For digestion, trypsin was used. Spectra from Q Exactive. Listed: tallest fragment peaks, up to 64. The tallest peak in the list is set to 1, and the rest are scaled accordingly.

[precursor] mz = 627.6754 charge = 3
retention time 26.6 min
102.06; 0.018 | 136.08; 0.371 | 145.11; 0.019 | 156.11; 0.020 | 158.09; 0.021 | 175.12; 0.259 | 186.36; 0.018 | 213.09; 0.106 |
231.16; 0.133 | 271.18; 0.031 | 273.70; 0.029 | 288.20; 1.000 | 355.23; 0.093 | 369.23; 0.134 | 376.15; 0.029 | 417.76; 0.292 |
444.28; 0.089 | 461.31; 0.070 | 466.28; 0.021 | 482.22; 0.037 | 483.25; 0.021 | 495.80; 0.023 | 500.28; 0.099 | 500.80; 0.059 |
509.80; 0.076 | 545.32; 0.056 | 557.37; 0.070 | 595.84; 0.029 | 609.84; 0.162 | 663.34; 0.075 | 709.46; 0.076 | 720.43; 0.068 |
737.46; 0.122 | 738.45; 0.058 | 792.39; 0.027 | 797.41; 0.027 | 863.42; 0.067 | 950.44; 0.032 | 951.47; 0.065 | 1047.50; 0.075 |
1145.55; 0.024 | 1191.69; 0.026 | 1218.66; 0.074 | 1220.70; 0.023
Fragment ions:
m/z 288.20: y2
m/z 136.08: imm(Y)
m/z 417.76: b4++
m/z 175.12: y1
m/z 609.84: b8++
m/z 369.23: b3++
m/z 231.16: b1++
m/z 737.46: b3
m/z 213.09: int. PD
m/z 500.28: y4
m/z 509.80: b6++
m/z 709.46: a3
m/z 663.34: y5
m/z 1047.50: y9
m/z 1218.66: b8
m/z 557.37: b2-NH3
m/z 461.31: b1
m/z 720.43: b3-NH3
m/z 863.42: y7
m/z 500.80: b6-H2O++
m/z 545.32: b7++
m/z 482.22: int. PPSAE
m/z 950.44: y8
m/z 271.18: y2-NH3
m/z 376.15: int. YPD
m/z 792.39: y6
m/z 797.41: b11++
m/z 466.28: b5++
m/z 158.09: y1-NH3
m/z 483.25: y4-NH3
m/z 102.06: imm(E)
Proposed peptide: [iTRAQ8plex]-RLYPPSAEYPDLR
Confidence in the match: very strong, 99%
Precursor error: -2.9 ppm
Intensity explained: 88%
Bond coverage: 10 of 12
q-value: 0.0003
Residues the ladder does not order: L2-Y3, P10-D11